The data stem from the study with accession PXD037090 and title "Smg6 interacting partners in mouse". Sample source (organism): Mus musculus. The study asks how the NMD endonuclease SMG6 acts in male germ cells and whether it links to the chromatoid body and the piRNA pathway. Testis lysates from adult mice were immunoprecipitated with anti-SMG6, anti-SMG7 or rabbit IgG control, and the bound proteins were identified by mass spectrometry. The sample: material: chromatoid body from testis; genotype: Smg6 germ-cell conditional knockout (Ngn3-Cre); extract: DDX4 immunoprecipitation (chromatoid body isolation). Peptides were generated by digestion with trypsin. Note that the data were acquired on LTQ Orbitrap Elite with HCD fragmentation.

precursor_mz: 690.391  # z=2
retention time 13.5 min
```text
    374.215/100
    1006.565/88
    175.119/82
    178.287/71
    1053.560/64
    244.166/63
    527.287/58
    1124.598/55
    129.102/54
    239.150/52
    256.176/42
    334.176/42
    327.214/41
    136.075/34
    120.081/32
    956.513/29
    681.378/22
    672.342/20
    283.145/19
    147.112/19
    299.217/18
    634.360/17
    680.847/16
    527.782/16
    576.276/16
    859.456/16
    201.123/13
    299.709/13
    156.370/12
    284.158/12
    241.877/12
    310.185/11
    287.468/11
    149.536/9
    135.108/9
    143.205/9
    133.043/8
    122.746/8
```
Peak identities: 175.119 [y1]; 201.123 [int. LS]; 239.150 [b2-NH3]; 256.176 [b2]; 299.217 [a3]; 310.185 [b3-NH3]; 327.214 [b3]; 374.215 [y3]; 527.287 [y10^2]; 576.276 [y5]; 681.378 [precursor-H2O^2]; 859.456 [y8]; 956.513 [y9]; 1006.565 [b10]; 1053.560 [y10]; 1124.598 [y11]
Candidate sequences:
- VRAPPGILSDAQR (confident, 99%)
Monoisotopic mass: 1378.7681 Da
Explained intensity: 58%
Stretches of unproven order: V1-R2, G6-L8, S9-D10, A11-Q12